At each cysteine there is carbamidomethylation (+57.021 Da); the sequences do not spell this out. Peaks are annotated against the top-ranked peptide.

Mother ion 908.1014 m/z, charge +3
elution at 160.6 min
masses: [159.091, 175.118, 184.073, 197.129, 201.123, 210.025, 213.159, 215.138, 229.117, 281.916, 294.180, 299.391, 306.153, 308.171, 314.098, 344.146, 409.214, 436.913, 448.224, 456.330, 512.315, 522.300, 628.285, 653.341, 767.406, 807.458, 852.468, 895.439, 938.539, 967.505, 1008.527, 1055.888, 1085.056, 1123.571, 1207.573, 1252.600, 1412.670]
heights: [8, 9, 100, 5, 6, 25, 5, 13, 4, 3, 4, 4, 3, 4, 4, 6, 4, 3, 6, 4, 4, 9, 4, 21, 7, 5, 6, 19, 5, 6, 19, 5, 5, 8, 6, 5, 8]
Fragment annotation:
308.171 → b3
409.214 → b4
522.300 → b5
653.341 → b6
895.439 → b8
448.224 → b8²⁺
1008.527 → b9
1123.571 → b10
1252.600 → b11
215.138 → y2-H2O
344.146 → internal-LDD
Best hit: HGITIMNQIDECVGNLDDLFGFLT [fairly high]
Mods: only the fixed ones | Backbone bonds with an ion: 8 of 23 | Protein: Alpha-globin (Q91990) | Termini: one end was not made by the enzyme

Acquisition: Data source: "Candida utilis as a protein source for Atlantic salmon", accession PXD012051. Material from Salmo salar was analysed. Sample details: material: blood plasma. enzyme=trypsin. Note that the instrument was Q Exactive.